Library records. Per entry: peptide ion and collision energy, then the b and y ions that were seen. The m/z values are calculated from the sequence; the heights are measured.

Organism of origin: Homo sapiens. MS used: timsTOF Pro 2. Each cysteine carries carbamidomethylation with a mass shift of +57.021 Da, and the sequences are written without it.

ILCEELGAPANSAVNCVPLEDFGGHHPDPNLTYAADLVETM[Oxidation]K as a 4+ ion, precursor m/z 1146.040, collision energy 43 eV
387.206:46 b3+
516.249:40 b4+
524.238:46 y4+
645.291:78 b5+
758.375:58 b6+
815.397:60 b7+
851.418:51 y7+
886.434:100 b8+
1168.567:82 b11+
1392.153:72 y25++
1441.687:41 y26++
1549.211:24 b29++
1696.810:5 y15+

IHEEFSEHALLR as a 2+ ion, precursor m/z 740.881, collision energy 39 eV
251.150:52 b2+
380.193:51 b3+
401.287:60 y3+
472.324:44 y4+
509.235:59 b4+
609.383:59 y5+
738.426:6 y6+
825.458:74 y7+
972.526:100 y8+
1009.437:65 b8+
1101.569:99 y9+
1230.611:71 y10+
1367.670:5 y11+

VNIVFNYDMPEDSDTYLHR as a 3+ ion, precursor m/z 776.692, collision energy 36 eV
214.119:15 b2+
294.666:12 y4++
312.178:20 y2+
327.203:35 b3+
425.262:36 y3+
426.271:31 b4+
573.340:12 b5+
588.325:15 y4+
616.781:100 y10++
682.301:19 y11++
687.382:9 b6+
689.373:23 y5+
739.814:12 y12++
804.400:33 y6+
821.346:21 y13++
850.446:9 b7+
878.368:8 y14++
891.432:19 y7+
951.902:29 y15++
965.473:7 b8+
1001.436:40 y16++
1006.459:10 y8+
1057.978:45 y17++
1096.513:6 b9+
1115.000:13 y18++
1135.501:14 y9+
1232.554:52 y10+
1363.595:19 y11+
1478.622:5 y12+
1641.685:7 y13+

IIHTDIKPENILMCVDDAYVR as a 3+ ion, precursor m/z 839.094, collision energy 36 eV
364.234:80 b3+
499.224:69 y8++
508.288:73 y4+
524.295:64 b9++
564.744:48 y9++
580.309:32 b5+
581.317:49 b10++
621.286:10 y10++
623.315:46 y5+
637.859:92 b11++
693.393:31 b6+
694.401:50 b12++
738.342:48 y6+
759.921:49 b13++
821.488:39 b7+
837.410:24 y7+
839.936:88 b14++
889.471:40 b15++
918.541:37 b8+
946.984:35 b16++
997.441:60 y8+
1004.498:43 b17++
1040.016:19 b18++
1076.524:57 y18++
1128.481:100 y9+
1145.054:67 y19++
1161.626:29 b10+
1241.565:60 y10+
1694.788:18 y14+